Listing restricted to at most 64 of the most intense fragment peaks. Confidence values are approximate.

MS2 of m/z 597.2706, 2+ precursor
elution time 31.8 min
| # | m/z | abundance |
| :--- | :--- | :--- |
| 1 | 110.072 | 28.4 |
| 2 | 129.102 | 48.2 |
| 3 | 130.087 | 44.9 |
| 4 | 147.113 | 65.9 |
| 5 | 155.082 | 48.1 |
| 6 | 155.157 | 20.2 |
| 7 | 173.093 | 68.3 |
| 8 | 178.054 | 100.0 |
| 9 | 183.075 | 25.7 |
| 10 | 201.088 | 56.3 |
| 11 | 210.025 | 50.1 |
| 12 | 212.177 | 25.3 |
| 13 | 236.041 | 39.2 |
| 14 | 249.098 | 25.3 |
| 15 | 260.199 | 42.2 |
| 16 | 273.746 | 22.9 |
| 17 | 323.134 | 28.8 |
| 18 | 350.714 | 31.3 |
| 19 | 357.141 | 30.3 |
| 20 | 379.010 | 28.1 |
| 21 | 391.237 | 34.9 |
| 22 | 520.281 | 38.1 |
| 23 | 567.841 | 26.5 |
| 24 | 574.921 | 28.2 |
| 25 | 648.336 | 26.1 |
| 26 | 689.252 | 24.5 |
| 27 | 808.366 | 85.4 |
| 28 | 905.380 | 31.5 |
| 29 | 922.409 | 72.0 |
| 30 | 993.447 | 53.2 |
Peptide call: EAANC[Carbamidomethyl]QEMLK (confidence 0.99)
Modified residues: carbamidomethylation on C5; Elemental formula: C47H80N14O18S2; Calculated monoisotopic mass: 1192.5216 Da; Error: +4.2 ppm; Intensity explained: 55%; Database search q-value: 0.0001; Order not shown by the fragments: E1-A2
Fragment matches:
129.102	y1-H2O
130.087	y1-NH3
147.113	y1
173.093	a2
183.075	b2-H2O
201.088	b2
260.199	y2
391.237	y3
520.281	y4
648.336	y5
808.366	y6
905.380	y7-NH3
922.409	y7
993.447	y8

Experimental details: The protease here was trypsin. Acquisition details: instrument Q Exactive, fragmentation HCD.